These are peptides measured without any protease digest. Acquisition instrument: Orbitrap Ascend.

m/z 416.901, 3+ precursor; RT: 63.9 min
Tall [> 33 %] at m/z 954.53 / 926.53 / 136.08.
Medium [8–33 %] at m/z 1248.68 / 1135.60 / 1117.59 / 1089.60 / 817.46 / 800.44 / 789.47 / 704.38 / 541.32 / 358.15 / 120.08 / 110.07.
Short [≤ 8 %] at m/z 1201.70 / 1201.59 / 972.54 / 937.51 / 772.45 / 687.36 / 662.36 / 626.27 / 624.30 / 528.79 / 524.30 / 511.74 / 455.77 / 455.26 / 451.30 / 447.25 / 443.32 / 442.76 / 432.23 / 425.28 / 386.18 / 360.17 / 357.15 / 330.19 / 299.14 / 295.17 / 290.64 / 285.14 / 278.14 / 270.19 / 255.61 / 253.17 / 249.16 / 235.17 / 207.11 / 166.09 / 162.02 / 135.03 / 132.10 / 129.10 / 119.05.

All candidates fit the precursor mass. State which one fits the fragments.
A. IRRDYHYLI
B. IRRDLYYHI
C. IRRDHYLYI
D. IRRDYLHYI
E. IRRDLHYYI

The answer is IRRDYLHYI, option D. Count the b and y ions that match: 6 for A, 7 for B, 7 for C, 10 for D and 7 for E.

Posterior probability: 99%
Identified fragments: Imm-H = 110.07, y1 = 132.10, Imm-Y = 136.08, b2-NH3 = 253.17, b2 = 270.19, y2 = 295.17, y3 = 432.23, b4-NH3 = 524.30, b4 = 541.32, b5-NH3 = 687.36, b5 = 704.38, a6 = 789.47, b6-NH3 = 800.44, b6 = 817.46, a7 = 926.53, b7-NH3 = 937.51, b7 = 954.53, a8 = 1089.60, b8 = 1117.59, y8 = 1135.60, p = 1248.68